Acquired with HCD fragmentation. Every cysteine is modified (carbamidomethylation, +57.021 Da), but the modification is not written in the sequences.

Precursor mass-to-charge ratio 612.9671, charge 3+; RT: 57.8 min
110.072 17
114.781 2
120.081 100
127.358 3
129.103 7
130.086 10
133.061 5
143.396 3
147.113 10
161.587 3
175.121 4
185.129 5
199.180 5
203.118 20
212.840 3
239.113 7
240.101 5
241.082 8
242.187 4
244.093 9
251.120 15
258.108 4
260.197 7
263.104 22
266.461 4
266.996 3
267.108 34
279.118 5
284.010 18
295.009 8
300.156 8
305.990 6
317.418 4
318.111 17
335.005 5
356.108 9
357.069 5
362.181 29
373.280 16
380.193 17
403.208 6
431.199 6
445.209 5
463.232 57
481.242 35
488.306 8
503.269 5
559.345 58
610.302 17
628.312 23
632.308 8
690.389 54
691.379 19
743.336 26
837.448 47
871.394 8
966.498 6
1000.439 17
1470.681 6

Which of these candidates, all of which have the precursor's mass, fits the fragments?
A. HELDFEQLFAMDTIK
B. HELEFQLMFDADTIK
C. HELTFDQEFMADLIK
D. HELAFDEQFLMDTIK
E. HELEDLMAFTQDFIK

HELTFDQEFMADLIK (C).

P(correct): 0.99
Peaks accounted for: immonium H = 110.072; immonium F = 120.081; y1-H2O = 129.103; y1-NH3 = 130.086; y1 = 147.113; a2 = 239.113; y2-H2O = 242.187; int(DQ) = 244.093; int(FM-CO) = 251.120; int(QE) = 258.108; y2 = 260.197; int(FD) = 263.104; b2 = 267.108; int(FM) = 279.118; int(ADL) = 300.156; int(MAD) = 318.111; b3-H2O = 362.181; y3 = 373.280; b3 = 380.193; int(MADL) = 431.199; b4-H2O = 463.232; b4 = 481.242; y4 = 488.306; y5 = 559.345; b5-H2O = 610.302; b5 = 628.312; y6 = 690.389; b6 = 743.336; y7 = 837.448; b7 = 871.394; y8 = 966.498; b8 = 1000.439